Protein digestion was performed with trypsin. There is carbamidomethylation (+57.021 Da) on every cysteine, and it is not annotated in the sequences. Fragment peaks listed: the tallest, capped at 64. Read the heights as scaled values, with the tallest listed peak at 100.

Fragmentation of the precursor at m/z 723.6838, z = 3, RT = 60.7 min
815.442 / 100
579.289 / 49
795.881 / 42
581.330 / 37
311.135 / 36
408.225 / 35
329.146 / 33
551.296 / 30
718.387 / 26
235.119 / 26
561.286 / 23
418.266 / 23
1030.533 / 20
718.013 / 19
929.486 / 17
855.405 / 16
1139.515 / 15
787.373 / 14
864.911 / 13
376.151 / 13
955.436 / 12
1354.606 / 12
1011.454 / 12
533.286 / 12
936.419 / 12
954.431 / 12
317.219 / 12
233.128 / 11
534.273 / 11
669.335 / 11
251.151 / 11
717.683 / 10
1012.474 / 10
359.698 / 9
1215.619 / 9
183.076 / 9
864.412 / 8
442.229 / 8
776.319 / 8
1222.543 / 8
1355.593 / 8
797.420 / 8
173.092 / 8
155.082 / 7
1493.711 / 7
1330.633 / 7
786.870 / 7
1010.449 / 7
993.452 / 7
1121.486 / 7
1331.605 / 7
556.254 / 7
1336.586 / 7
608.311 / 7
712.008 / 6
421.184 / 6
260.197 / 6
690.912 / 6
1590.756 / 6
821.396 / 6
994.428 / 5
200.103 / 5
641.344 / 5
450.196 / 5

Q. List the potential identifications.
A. EAQLHPYDGQTNPHYTGLK
Confidence: almost certain, 99%

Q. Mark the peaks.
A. a2+ at 173.09 | b2-H2O+ at 183.08 | int AQ at 200.10 | int HP at 235.12 | int LH at 251.15 | y2+ at 260.20 | b3-H2O+ at 311.14 | y3+ at 317.22 | b3+ at 329.15 | y6++ at 359.70 | int PYD at 376.15 | y7++ at 408.23 | y4+ at 418.27 | b4+ at 442.23 | a5+ at 551.30 | int PHYTG at 556.25 | b5+ at 579.29 | y5+ at 581.33 | y11++ at 608.31 | int PHYTGL at 669.34 | precursor-H2O+++ at 717.68 | precursor-NH3+++ at 718.01 | y6+ at 718.39 | y14-H2O++ at 786.87 | y14-NH3++ at 787.37 | y14++ at 795.88 | y7+ at 815.44 | b7-H2O+ at 821.40 | y15-H2O++ at 855.41 | y15++ at 864.41 | y15++ isotope at 864.91 | y8+ at 929.49 | b8-H2O+ at 936.42 | b8+ at 954.43 | b17++ at 955.44 | b9-H2O+ at 993.45 | b9-NH3+ at 994.43 | b9+ at 1011.45 | y9+ at 1030.53 | b10+ at 1139.52 | y11+ at 1215.62 | b11-H2O+ at 1222.54 | y12+ at 1330.63 | b12-H2O+ at 1336.59 | b12+ at 1354.61 | y13+ at 1493.71 | y14+ at 1590.76